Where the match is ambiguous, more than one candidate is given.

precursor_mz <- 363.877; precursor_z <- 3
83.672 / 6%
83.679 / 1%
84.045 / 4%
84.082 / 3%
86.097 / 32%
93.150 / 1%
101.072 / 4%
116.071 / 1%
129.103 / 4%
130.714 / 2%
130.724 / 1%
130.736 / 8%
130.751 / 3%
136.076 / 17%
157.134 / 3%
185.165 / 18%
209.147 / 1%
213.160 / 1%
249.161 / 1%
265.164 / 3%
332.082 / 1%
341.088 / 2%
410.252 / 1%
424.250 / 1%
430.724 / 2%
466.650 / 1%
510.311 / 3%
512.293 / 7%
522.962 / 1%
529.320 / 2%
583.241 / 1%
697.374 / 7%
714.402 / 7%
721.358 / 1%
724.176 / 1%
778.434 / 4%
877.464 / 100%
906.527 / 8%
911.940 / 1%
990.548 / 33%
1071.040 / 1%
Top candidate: VIYGQPRTR
Reliability: near certain, 98%
Modified residues: none
Cleavages seen: 4 of 8
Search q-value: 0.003
From protein: Serine palmitoyltransferase 3 (SPTLC3, Q9NUV7)
Protein positions: 288-296
Taxon: Homo sapiens
Precursor neutral mass: 1088.609 Da
Stretches of unproven order: G4-Q5, P6-R9
Labelled peaks:
  84.05 imm. Q-17
  86.10 imm. L/I
  101.07 imm. Q
  136.08 imm. Y
  185.17 a2
  213.16 b2
  265.16 y4^2
  430.72 y7-17^2
  512.29 y4-17
  529.32 y4
  697.37 y6-17
  714.40 y6
  877.46 y7
  990.55 y8

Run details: Sample organism: Homo sapiens. Note that the peptides were measured with no protease digestion. The mass spectrometer used for acquisition was Q Exactive HF.